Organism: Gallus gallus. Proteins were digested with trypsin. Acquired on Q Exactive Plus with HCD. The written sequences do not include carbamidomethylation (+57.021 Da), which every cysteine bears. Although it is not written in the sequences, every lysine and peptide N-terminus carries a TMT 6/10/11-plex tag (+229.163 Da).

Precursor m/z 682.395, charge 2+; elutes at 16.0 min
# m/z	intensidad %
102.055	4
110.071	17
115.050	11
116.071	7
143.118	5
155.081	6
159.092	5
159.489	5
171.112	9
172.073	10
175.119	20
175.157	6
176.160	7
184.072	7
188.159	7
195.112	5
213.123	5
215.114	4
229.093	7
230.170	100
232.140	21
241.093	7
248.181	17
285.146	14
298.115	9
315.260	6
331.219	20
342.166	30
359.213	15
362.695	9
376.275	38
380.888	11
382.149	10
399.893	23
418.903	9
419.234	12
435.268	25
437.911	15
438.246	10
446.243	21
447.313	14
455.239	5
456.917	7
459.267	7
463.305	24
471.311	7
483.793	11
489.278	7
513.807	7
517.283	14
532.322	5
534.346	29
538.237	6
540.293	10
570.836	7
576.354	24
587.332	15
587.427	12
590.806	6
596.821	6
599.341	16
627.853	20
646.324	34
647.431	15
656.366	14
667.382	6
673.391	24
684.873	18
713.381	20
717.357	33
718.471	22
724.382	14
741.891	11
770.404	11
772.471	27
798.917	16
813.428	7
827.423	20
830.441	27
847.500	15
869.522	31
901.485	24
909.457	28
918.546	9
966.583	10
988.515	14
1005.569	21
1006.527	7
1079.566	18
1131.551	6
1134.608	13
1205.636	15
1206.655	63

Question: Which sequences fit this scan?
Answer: ESAEALASK (99%)

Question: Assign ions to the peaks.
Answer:
102.06 Imm-E
230.17 intact tag
331.22 a1
359.21 b1
376.28 y1
446.24 b2
463.31 y2
489.28 a3
517.28 b3
534.35 y3
646.32 b4
647.43 y4
673.39 parent-H2O++
717.36 b5
718.47 y5
830.44 b6
847.50 y6
901.49 b7
918.55 y7
988.52 b8
1005.57 y8

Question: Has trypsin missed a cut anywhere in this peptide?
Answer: Zero missed sites.

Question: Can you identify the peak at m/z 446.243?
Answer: Assignment for m/z 446.243: b2, i.e. the first 2 residues (ES), charge 1+.

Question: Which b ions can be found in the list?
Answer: b1, b2, b3, b4, b5, b6, b7 and b8.

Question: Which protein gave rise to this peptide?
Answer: Shootin-1 (SHTN1, A0A8V0ZT01), residues 104 to 112.